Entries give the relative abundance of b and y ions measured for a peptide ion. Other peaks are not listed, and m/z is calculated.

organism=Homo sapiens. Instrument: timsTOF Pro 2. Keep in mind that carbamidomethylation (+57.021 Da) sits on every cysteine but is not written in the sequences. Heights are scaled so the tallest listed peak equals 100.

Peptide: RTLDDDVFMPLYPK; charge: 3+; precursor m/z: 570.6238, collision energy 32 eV
* 407.229 (75) <y3>
* 486.267 (71) <b4>
* 555.289 (86) <y9^2>
* 601.294 (100) <b5>
* 617.366 (52) <y5>
* 716.321 (99) <b6>
* 748.406 (61) <y6>
* 815.389 (82) <b7>
* 895.475 (65) <y7>
* 1093.498 (37) <b9>

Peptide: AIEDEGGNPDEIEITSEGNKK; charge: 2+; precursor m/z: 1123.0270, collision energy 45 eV
* 446.272 (100) <y4>
* 558.241 (84) <b5>
* 662.347 (63) <y6>
* 672.284 (82) <b7>
* 763.394 (82) <y7>
* 786.326 (44) <b8>
* 876.479 (58) <y8>
* 1005.521 (41) <y9>
* 1118.605 (89) <y10>

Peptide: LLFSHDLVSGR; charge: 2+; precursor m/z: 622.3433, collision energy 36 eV
* 227.175 (15) <b2>
* 418.241 (30) <y4>
* 531.325 (37) <y5>
* 646.352 (78) <y6>
* 713.362 (27) <b6>
* 783.411 (27) <y7>
* 826.446 (22) <b7>
* 870.443 (100) <y8>
* 925.514 (19) <b8>
* 1017.511 (29) <y9>
* 1069.568 (34) <b10>

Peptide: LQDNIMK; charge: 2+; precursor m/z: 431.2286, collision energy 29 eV
* 278.153 (77) <y2>
* 391.237 (100) <y3>
* 471.220 (76) <b4>
* 505.280 (47) <y4>
* 620.307 (68) <y5>
* 715.344 (23) <b6>
* 748.366 (82) <y6>

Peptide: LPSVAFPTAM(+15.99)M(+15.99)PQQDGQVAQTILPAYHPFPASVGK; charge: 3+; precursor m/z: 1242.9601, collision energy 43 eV
* 397.245 (48) <b4>
* 692.375 (100) <y13^2>
* 802.446 (36) <y8>
* 939.505 (21) <y9>
* 1178.558 (50) <b11>

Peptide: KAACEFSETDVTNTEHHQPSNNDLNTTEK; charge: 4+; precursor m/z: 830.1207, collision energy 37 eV
* 560.250 (47) <b5>
* 670.295 (85) <b12^2>
* 705.378 (50) <y6>
* 707.318 (95) <b6>
* 794.350 (77) <b7>
* 882.401 (60) <y15^2>
* 934.448 (46) <y8>
* 979.421 (42) <b17^2>
* 989.946 (44) <y17^2>
* 1040.470 (100) <y18^2>
* 1048.491 (98) <y9>
* 1135.523 (48) <y10>
* 1139.467 (87) <b10>
* 1147.518 (58) <y20^2>
* 1198.042 (73) <y21^2>
* 1232.575 (29) <y11>

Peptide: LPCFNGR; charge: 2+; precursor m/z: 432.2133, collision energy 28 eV
* 346.183 (16) <y3>
* 371.175 (16) <b3>
* 493.252 (100) <y4>
* 653.282 (46) <y5>
* 750.335 (51) <y6>

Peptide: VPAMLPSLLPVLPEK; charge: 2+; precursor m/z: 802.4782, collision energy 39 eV
* 373.208 (85) <y3>
* 399.206 (45) <b4>
* 486.292 (100) <y4>
* 512.290 (92) <b5>
* 682.413 (48) <y6>
* 795.497 (82) <y7>
* 809.459 (92) <b8>
* 922.543 (52) <b9>
* 1092.666 (97) <y10>
* 1231.748 (39) <b12>
* 1504.881 (64) <y14>

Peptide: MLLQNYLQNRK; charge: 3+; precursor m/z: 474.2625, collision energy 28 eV
* 273.161 (100) <y4^2>
* 358.216 (22) <b3>
* 486.274 (88) <b4>
* 545.315 (76) <y4>
* 658.399 (51) <y5>
* 763.381 (33) <b6>
* 876.465 (57) <b7>

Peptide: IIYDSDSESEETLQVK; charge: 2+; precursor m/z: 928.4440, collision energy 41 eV
* 246.181 (75) <y2>
* 374.240 (100) <y3>
* 390.239 (78) <b3>
* 487.324 (69) <y4>
* 505.266 (47) <b4>
* 588.372 (72) <y5>
* 592.298 (90) <b5>
* 707.325 (42) <b6>
* 717.414 (60) <y6>
* 794.357 (80) <b7>
* 846.457 (55) <y7>
* 923.399 (37) <b8>
* 933.489 (27) <y8>
* 1010.431 (59) <b9>
* 1062.531 (50) <y9>
* 1139.474 (36) <b10>
* 1149.563 (42) <y10>
* 1264.590 (26) <y11>
* 1268.516 (47) <b11>
* 1351.622 (55) <y12>
* 1369.564 (88) <b12>
* 1466.649 (32) <y13>
* 1629.713 (26) <y14>